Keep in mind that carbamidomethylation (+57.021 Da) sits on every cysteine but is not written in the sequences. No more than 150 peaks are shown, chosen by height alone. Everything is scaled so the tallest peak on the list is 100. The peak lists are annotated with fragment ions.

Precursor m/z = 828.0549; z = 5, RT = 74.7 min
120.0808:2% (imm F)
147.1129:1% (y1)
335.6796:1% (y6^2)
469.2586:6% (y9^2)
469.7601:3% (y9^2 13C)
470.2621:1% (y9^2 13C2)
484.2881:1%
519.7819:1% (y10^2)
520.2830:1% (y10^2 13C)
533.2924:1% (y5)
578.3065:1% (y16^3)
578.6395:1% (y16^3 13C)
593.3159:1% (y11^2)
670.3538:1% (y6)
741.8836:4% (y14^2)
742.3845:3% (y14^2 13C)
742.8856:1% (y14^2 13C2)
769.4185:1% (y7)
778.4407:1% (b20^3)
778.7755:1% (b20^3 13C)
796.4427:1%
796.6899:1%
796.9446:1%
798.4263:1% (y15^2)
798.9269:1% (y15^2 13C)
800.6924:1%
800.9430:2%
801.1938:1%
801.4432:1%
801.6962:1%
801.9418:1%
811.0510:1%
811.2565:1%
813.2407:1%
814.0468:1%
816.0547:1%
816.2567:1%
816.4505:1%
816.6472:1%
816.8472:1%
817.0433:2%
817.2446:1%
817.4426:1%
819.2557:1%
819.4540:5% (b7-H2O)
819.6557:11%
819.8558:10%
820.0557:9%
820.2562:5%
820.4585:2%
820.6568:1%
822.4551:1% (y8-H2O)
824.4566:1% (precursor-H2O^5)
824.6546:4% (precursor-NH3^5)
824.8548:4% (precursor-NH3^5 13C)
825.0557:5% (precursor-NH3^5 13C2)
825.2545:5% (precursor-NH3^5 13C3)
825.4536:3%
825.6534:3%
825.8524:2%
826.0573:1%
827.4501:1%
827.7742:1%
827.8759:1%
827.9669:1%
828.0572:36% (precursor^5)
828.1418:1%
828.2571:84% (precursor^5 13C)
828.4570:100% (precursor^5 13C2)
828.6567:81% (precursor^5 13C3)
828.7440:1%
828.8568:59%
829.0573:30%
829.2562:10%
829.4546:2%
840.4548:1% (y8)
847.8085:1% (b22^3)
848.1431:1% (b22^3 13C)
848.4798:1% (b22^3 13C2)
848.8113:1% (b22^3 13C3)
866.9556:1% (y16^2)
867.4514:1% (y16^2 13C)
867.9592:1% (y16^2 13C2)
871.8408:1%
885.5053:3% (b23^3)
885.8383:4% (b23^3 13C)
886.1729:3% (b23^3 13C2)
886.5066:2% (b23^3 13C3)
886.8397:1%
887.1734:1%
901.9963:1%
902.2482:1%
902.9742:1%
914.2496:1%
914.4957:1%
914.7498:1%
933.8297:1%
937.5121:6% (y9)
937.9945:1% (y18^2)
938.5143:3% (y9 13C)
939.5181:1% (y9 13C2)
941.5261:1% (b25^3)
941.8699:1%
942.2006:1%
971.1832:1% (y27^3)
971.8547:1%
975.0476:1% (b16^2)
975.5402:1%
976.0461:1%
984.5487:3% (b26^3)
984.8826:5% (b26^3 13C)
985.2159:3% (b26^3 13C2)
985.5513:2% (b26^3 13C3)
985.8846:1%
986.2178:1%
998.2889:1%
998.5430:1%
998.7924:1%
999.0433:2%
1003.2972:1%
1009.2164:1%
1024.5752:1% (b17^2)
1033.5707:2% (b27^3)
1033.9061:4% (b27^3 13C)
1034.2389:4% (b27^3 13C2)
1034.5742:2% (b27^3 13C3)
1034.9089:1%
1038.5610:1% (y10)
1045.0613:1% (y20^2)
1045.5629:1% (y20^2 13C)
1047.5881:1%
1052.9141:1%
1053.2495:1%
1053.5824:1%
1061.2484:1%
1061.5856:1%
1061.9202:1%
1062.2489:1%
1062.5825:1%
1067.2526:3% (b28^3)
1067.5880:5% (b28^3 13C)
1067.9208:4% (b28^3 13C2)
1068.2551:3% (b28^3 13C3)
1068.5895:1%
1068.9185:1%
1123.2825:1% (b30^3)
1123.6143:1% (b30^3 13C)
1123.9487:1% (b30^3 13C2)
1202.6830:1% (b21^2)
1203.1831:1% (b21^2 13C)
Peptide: (carb)-LRVDPVNFKLLSHCLLVTLAAHLPAEFTPAVHASLDK [50%] or LRVDPVNFK(carb)LLSHCLLVTLAAHLPAEFTPAVHASLDK [45%]
Too few site-determining ions to place the modification firmly.
Precursor neutral mass: 4135.238 Da

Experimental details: The biological source of the sample is Homo sapiens. Conditions of this sample: clinical group: histologically normal; time: adult; material: liver; extract: SDS-PAGE gel protein fractionation; method: gel fractionation, LTQ Orbitrap Velos; fraction: 01. Enzymatic digestion was performed using trypsin. Note that fragmentation was by HCD.